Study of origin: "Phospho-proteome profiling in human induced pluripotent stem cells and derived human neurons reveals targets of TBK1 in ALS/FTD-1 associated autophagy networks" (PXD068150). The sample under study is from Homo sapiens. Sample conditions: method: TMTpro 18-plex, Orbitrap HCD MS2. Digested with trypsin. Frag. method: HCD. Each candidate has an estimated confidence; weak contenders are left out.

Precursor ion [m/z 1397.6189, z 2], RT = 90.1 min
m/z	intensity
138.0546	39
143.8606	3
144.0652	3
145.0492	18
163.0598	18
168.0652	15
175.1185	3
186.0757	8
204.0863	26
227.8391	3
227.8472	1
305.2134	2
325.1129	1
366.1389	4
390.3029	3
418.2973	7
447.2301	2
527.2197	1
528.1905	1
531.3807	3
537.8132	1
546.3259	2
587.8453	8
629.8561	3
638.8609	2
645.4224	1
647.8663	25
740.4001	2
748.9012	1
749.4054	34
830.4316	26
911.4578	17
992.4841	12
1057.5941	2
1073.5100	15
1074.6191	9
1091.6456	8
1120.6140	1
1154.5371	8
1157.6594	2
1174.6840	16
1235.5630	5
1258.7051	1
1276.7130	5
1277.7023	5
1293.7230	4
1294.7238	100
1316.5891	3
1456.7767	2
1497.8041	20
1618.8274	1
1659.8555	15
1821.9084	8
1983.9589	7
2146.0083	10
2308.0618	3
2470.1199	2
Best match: (+304.21)-LLN(+1702.58)GSQR
P(correct): 0.90
Modified residues: a TMTpro tag on the N-terminus and an N-glycan of composition HexNAc2Hex8 on N3
Chemical formula: C104[13C]7H189N15[15N]2O64
Intensity explained: 71%
Species: Homo sapiens
Neutral mass: 2793.223 Da
Order taken from the database: G4-Q6
Ions assigned: 138.0546 oxonium HexNAc fragment; 144.0652 oxonium HexNAc fragment; 168.0652 oxonium HexNAc-2H2O; 175.1185 y1; 186.0757 oxonium HexNAc-H2O; 204.0863 oxonium HexNAc; 305.2134 whole tag; 366.1389 oxonium HexHexNAc; 390.3029 a1; 418.2973 b1; 447.2301 y4; 528.1905 oxonium Hex2HexNAc; 531.3807 b2; 546.3259 Y0(2+); 645.4224 b3; 647.8663 Y1(2+); 749.4054 Y2(2+); 830.4316 Y3(2+); 911.4578 Y4(2+); 992.4841 Y5(2+); 1091.6456 Y0; 1294.7238 Y1; 1497.8041 Y2; 1659.8555 Y3; 1821.9084 Y4; 1983.9589 Y5